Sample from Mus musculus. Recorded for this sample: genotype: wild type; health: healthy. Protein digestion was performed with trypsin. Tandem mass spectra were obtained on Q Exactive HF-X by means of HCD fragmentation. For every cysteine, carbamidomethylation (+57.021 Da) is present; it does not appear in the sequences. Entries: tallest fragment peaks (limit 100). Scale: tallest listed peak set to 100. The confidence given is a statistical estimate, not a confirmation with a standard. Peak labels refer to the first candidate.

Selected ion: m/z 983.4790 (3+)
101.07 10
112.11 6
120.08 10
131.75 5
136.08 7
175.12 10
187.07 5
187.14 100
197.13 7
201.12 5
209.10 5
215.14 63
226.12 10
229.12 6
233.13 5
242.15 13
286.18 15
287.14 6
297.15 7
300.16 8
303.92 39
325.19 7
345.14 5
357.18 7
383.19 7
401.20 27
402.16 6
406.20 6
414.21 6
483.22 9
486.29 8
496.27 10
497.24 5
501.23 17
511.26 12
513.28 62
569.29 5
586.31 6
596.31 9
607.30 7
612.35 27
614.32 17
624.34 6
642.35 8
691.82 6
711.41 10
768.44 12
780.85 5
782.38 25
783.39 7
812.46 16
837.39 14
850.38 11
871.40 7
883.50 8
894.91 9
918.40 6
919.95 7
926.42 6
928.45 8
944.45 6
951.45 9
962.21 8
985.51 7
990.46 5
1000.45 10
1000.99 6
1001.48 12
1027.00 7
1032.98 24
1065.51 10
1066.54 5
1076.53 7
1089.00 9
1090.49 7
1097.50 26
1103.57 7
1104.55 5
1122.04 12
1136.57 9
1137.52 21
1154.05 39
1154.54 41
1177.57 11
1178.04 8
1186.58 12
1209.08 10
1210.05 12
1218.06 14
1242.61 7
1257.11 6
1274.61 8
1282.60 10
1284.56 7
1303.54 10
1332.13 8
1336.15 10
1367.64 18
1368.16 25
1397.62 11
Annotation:
- 187.14: a2
- 215.14: b2
- 1154.05: y17(2+)
- 401.20: b4
- 1097.50: y16(2+)
- 782.38: y6
- 1032.98: y15(2+)
- 1137.52: y8
- 1367.64: y21(2+)
- 286.18: b3
- 1218.06: y18(2+)
- 837.39: y12(2+)
- 242.15: int(LQ)
- 1122.04: y17-CH4SO(2+)
- 1001.48: y15-CH4SO(2+)+i
- 1397.62: y10
- 175.12: y1
- 1065.51: y16-CH4SO(2+)
- 1000.45: y7
- 120.08: immonium F
- 101.07: immonium Q
- 1209.08: y18-H2O(2+)
- 226.12: y3(2+)
- 496.27: b5-H2O
- 1089.00: y16-NH3(2+)
- 951.45: y14(2+)
- 894.91: y13(2+)
- 1332.13: y20(2+)
- 1274.61: y19(2+)
- 300.16: int(LAD)
- 642.35: b6
- 383.19: b4-H2O
- 357.18: int(DLQ)
- 1242.61: y19-CH4SO(2+)
- 1284.56: y9
- 197.13: b2-H2O
- 136.08: immonium Y
- 287.14: y2-NH3
- 624.34: b6-H2O
- 406.20: int(LEY)
- 1000.99: y15-CH4SO(2+)
- 229.12: int(DL)
- 201.12: int(DL-CO)
- 780.85: y11(2+)
- 187.07: int(AD)
Peptide matches:
* TLADLQLEYLDLYLM(+15.99)HW(+31.99)PYAFER [strong, 90%]
Molecular formula: C138H198N30O40S
Monoisotopic mass: 2947.4102 Da
Precursor error: +1.7 ppm
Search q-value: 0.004
Protein: Aldo-keto reductase family 1 member A1 (Akr1a1, Q9JII6)
Protein positions: 98-120
Neutral mass: 2947.415 Da
Stretches of unproven order: T1-L2, P18-A20, F21-E22